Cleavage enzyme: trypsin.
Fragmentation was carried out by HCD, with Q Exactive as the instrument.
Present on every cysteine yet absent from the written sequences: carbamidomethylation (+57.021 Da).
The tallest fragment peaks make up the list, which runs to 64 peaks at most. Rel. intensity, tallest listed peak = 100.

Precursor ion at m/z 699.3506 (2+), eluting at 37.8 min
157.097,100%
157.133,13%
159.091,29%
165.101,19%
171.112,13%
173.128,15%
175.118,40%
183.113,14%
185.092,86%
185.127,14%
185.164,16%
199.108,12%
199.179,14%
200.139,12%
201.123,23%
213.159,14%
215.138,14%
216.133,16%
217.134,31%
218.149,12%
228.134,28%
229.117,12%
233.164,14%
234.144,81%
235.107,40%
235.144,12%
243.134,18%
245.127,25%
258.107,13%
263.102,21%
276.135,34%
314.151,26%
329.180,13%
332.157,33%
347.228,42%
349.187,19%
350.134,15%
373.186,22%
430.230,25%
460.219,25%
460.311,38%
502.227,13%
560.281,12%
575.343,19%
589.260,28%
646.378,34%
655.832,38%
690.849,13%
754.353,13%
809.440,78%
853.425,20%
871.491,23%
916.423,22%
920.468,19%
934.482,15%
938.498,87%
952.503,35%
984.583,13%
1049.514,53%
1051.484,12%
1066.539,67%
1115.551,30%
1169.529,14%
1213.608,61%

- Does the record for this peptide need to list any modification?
  None.

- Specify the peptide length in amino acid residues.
  It contains 12 residues.

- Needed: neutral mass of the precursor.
  Take the m/z, subtract 1.00728, multiply what remains by 2, and you get 1396.687 Da.

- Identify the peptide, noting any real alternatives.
  SPFQEYADILSK
Conf.: secure, 99%

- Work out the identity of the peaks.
  234.14 (y2); 347.23 (y3); 460.31 (y4); 575.34 (y5); 646.38 (y6); 809.44 (y7); 1066.54 (y9); 1213.61 (y10); 655.83 (y11^2); 185.09 (b2); 332.16 (b3); 460.22 (b4); 589.26 (b5); 216.13 (y2-18); 920.47 (y8-18); 1049.51 (y9-17); 314.15 (b3-18); 157.10 (a2); 173.13 (internal-LS-28); 183.11 (internal-LS-18); 201.12 (internal-LS); 217.13 (internal-PF-28); 229.12 (internal-DI); 235.11 (internal-YA); 245.13 (internal-PF); 258.11 (internal-QE); 276.14 (internal-FQ); 350.13 (internal-YAD); 373.19 (internal-PFQ); 502.23 (internal-PFQE)

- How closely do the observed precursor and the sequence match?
  m/z (calc) = 699.3510; error = -0.6 ppm.

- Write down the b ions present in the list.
  b2, b3, b4 and b5.